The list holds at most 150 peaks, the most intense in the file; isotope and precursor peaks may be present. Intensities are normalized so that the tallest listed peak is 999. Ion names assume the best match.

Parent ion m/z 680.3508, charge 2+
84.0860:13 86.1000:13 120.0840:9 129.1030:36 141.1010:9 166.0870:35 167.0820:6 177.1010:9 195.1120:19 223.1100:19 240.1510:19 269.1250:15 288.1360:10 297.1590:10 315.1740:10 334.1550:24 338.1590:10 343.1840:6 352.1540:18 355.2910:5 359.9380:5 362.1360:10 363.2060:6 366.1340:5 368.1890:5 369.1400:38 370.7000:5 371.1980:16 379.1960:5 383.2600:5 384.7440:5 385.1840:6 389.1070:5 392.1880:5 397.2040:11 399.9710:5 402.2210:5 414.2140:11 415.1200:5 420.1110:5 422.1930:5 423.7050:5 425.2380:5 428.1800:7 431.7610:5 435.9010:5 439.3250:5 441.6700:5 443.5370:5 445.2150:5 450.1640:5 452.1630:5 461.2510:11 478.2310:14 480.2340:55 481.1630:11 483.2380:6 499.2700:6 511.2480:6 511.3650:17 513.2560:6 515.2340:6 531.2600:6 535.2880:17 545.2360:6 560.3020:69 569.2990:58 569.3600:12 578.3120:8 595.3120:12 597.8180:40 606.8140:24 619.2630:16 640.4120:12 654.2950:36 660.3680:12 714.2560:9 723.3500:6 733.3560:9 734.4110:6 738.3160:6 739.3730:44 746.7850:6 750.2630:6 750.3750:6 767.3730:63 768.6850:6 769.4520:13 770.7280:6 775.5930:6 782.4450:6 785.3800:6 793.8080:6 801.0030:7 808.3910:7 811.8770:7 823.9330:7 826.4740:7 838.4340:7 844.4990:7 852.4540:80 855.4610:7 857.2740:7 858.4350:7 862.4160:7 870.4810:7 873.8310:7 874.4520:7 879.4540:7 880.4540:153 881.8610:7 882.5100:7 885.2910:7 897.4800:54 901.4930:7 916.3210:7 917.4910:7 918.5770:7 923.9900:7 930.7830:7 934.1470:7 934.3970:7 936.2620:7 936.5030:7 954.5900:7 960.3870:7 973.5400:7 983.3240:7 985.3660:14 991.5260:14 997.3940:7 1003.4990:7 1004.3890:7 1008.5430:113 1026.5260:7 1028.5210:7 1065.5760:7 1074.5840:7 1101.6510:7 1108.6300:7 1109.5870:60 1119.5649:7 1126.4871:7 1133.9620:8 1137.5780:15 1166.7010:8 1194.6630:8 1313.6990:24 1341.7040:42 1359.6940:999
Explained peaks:
166.0870	y1 +F
223.1100	y2 +G
352.1540	y3 +E
431.7610	y7++
560.3020	y9++ +QE
369.1400	b3 +[-17.0265]-QEQ
654.2950	b5 +ER
767.3730	b6 +L
880.4540	b7 +L
1008.5430	b8 +K
1137.5780	b9 +E
569.2990	b9++
597.8180	b10++ +G
844.4990	y7-H2O
973.5400	y8-H2O
481.1630	b4-NH3
991.5260	b8-NH3
1119.5649	b9-H2O
739.3730	a6
1359.6940	prec
414.2140	QER internal
120.0840	immonium F
Ranking:
1. [-17.0265]-QEQERLLKEGF	99%
Elemental formula: C60H94N16O20; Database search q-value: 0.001; Protein match: Guanylate-binding protein 2 (GBP2, P32456); Order not fixed by the main ion series: Q1-E2

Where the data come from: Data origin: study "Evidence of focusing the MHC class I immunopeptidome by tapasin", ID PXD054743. The biological material was derived from Homo sapiens. Sample details: strain: LCL 721.220; material: B-lymphoblast cell line; genotype: HLA-B*44:05 with tapasin; extract: MHC class I immunoaffinity purified peptides, acid eluted; fraction: 6. Which protease was used? None; the peptides were measured undigested. Data were collected on TripleTOF 5600.